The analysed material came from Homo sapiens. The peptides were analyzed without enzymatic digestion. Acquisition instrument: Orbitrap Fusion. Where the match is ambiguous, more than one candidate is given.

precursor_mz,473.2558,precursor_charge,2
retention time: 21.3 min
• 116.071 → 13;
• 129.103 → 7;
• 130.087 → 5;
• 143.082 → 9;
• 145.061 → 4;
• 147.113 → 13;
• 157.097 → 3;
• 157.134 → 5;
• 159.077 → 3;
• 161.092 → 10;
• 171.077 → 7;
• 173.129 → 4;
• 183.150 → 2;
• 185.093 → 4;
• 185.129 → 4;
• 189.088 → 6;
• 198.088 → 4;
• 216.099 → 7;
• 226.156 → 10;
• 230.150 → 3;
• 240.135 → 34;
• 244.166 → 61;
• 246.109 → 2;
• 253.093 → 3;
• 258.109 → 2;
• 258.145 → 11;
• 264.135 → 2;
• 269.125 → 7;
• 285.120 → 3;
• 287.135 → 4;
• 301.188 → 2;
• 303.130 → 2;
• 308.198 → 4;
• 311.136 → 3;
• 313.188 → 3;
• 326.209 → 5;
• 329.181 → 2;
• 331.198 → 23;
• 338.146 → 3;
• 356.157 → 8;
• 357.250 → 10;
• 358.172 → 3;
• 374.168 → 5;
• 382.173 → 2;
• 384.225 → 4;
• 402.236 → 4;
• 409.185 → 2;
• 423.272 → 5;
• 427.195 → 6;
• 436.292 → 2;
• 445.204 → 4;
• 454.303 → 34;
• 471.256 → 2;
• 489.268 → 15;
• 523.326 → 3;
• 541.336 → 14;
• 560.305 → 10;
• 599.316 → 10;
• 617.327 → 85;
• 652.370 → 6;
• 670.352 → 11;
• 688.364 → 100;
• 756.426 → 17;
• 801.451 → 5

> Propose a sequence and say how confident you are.
GSIAGASASPK
Confidence: almost certain

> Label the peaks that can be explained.
  129.103 y1-H2O
  130.087 y1-NH3
  145.061 b2
  147.113 y1
  157.097 internal SP-CO
  157.134 internal IA-CO
  159.077 internal AS
  185.093 internal SP
  185.129 internal IA
  198.088 internal GAS-H2O
  216.099 internal GAS
  226.156 y2-H2O
  230.150 a3
  240.135 b3-H2O
  244.166 y2
  246.109 internal SAS
  258.145 b3
  287.135 internal AGAS
  301.188 a4
  313.188 y3-H2O
  329.181 b4
  331.198 y3
  384.225 y4-H2O
  402.236 y4
  471.256 y5-H2O
  489.268 y5
  560.305 y6
  599.316 y7-H2O
  617.327 y7
  670.352 y8-H2O
  688.364 y8
  801.451 y9

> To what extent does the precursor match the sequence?
We calculate m/z 473.2536, so the error is +4.6 ppm.

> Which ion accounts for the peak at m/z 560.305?
The peak at m/z 560.305 comes from y6, that is, the last 6 residues (ASASPK), charge 1+.

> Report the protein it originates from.
Desmoplakin (DSP, P15924), residues 2016 to 2026.

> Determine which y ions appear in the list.
y1, y2, y3, y4, y5, y6, y7, y8 and y9.